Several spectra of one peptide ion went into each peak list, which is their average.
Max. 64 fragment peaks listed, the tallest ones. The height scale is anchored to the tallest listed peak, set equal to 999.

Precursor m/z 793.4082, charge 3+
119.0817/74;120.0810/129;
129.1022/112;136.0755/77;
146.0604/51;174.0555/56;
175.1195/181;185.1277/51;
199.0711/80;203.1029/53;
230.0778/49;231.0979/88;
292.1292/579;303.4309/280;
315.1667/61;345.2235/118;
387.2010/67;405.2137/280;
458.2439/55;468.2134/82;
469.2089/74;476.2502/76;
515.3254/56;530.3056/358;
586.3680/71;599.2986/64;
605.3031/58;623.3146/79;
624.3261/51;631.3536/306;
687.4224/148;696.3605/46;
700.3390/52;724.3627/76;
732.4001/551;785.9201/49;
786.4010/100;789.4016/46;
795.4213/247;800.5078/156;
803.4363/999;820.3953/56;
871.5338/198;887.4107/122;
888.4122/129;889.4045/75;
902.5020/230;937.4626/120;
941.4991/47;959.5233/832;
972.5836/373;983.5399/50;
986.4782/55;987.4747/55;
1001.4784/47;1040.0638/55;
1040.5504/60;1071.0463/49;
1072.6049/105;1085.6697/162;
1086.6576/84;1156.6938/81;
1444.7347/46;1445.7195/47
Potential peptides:
1) TWLAFTNVGN[Deamidated]SNLGVATTGQGIR (0.35)
2) TWLAFTN[Deamidated]VGNSNLGVATTGQGIR (0.30)
3) TWLAFTNVGNSN[Deamidated]LGVATTGQGIR (0.25)
Marked peaks, assuming the first: 175.1195 y1 | 345.2235 y3 | 530.3056 y5 | 631.3536 y6 | 732.4001 y7 | 803.4363 y8 | 902.5020 y9 | 959.5233 y10 | 1072.6049 y11 | 1445.7195 y15 | 786.4010 y8-17 | 941.4991 y10-18 | 185.1277 int(LA) | 203.1029 int(TT) | 315.1667 int(TNV) | 120.0810 F immonium

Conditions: The sample analysed here came from Escherichia coli. Peptides were fragmented with HCD.